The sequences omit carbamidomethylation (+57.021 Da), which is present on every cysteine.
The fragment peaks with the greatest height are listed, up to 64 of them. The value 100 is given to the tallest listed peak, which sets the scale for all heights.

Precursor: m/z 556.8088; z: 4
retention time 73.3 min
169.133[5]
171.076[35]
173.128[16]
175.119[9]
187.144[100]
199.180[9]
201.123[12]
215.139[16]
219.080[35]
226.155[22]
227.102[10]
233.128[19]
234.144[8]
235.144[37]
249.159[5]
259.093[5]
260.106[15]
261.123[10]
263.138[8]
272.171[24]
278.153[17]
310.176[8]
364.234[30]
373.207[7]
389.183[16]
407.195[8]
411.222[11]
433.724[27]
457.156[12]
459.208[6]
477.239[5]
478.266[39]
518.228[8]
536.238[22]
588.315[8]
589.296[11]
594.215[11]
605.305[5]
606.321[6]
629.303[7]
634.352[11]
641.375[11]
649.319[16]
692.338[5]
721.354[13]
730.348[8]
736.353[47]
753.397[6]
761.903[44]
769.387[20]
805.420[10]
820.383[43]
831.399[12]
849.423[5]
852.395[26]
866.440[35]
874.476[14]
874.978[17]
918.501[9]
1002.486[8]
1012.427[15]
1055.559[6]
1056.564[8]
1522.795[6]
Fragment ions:
- y3, 373.207
- y6, 805.420
- y7, 918.501
- y8, 1055.559
- y12, 1522.795
- y12 2+, 761.903
- y14 2+, 874.476
- b2, 215.139
- y12-NH3 2+, 753.397
- a2, 187.144
- int. PEIQH, 605.305
- y14 2+ 13C, 874.978
- y8 13C, 1056.564
Possible peptides:
  TLYVPKPEIQHLFREPEK: very likely
PTMs: none; Formula: C104H162N26O28; Precursor error: +0.4 ppm; Matched intensity: 24%; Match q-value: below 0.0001; Source protein: Dolichyl-diphosphooligosaccharide--protein glycosyltransferase subunit 2 (rpn2, A0A8C4FDG4); Neutral mass: 2223.206 Da; Order not shown by the fragments: T1-L2, Y3-V4, P5-K6, P7-Q10, F13-E15, P16-K18

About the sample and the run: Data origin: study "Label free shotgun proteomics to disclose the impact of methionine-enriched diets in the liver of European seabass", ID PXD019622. The material is from Dicentrarchus labrax. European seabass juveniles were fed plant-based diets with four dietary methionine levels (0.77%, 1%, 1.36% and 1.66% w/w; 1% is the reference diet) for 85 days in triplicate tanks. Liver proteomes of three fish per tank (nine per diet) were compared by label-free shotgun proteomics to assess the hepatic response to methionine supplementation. Conditions of this sample: material: liver; time: 85 days of feeding. Digestion protease: trypsin. Tandem mass spectra were obtained on Q Exactive.